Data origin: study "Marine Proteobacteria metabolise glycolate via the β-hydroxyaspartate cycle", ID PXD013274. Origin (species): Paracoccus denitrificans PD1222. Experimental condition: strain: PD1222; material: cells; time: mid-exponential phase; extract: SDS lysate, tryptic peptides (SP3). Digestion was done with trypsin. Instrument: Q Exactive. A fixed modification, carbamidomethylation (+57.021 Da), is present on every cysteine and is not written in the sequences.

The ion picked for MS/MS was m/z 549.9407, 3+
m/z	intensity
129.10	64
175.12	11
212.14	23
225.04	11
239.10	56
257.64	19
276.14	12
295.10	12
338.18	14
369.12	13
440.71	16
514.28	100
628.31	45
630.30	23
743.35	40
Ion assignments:
- y1+, 175.12
- y5+, 514.28
- y5++, 257.64
- y6+, 628.31
- y7+, 743.35
- y8++, 440.71
- y11++, 630.30
- b2+, 276.14
- b2-CH4SO+, 212.14
Possible identities:
1. M[Oxidation]KLHELHDNPGANR [99%]
Formula: C68H110N24O22S; Monoisotopic mass: 1646.7947 Da; Matched intensity: 63%; Bonds covered: 7 of 13; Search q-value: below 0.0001; Protein: Large ribosomal subunit protein uL15 (rplO, A1B047); Location: 1-14; Protein's organism: Paracoccus denitrificans; Neutral mass: 1646.800 Da; Order not shown by the fragments: M1-K2, H4-L6, P10-N13